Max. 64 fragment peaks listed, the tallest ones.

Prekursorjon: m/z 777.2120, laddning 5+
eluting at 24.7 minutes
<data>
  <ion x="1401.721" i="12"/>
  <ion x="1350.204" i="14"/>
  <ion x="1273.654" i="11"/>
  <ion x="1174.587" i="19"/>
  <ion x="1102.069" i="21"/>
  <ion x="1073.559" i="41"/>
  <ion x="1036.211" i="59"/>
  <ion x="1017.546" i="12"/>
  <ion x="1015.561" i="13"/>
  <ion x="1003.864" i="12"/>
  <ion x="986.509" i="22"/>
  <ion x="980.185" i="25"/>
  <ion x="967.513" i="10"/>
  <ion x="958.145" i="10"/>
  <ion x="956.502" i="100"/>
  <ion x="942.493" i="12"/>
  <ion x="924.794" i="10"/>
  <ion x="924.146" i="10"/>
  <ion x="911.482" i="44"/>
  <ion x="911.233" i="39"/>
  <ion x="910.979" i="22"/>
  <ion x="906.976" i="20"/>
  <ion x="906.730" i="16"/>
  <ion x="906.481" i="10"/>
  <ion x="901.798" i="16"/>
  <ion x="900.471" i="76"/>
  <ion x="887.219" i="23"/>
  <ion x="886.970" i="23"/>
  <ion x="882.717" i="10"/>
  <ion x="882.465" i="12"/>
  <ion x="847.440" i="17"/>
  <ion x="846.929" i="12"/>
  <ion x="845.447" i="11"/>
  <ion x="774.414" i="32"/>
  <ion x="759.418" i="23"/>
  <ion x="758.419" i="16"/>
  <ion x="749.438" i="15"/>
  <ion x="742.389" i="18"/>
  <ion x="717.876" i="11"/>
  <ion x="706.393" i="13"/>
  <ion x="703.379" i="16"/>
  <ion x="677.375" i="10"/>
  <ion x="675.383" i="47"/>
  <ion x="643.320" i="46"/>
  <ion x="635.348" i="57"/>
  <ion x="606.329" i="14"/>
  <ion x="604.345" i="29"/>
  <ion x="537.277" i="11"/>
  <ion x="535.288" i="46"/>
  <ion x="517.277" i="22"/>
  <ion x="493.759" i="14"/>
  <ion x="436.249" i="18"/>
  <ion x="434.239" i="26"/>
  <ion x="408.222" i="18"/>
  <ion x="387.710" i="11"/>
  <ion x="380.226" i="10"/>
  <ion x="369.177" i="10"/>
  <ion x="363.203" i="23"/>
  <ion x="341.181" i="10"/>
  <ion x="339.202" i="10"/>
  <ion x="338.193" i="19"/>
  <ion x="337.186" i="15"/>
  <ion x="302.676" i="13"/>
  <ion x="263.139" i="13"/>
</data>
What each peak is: 956.502 (y26 3+), 900.471 (y24 3+), 1036.211 (y29 3+), 675.383 (b8), 643.320 (y5), 535.288 (internal PPPAAT), 911.482 (y16 2+ 13C), 604.345 (b7), 434.239 (internal PPPAA), 980.185 (y27 3+), 363.203 (internal APPP), 910.979 (y16 2+), 986.509 (y8), 1102.069 (y19 2+), 1174.587 (y10), 742.389 (y6), 408.222 (internal PAAPA), 436.249 (b5), 758.419 (b9-H2O), 337.186 (internal AAPP), 493.759 (y8 2+), 1350.204 (y24 2+), 1015.561 (b12), 1003.864 (y28 3+), 846.929 (y15 2+), 1401.721 (y12), 537.277 (y9 2+), 1273.654 (y11), 369.177 (internal PAAE), 341.181 (internal PAAT), 924.146 (y25 3+), 339.202 (b4)
Likeliest peptide: VAAPPPAATPAAPAPAAEKPVE[+57.0215]KPGHQVTSPFVGTFYR (60%); else VAAPPPAATPAAPAPAAEKPVEK[+57.0215]PGHQVTSPFVGTFYR (5%)
Localization is not certain.

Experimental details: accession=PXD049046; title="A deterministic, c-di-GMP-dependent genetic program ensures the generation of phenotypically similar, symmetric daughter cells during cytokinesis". Sample: Myxococcus xanthus. The sample: material: cells; treatment: biotin 100 µM and cephalexin 35 µg/ml; time: 4 h; medium: 1% CTT liquid medium; extract: streptavidin enrichment of biotinylated proteins, on-bead tryptic digest. Proteolysis was carried out with trypsin. Instrument used: Orbitrap Exploris 480. Fragmentation used: HCD.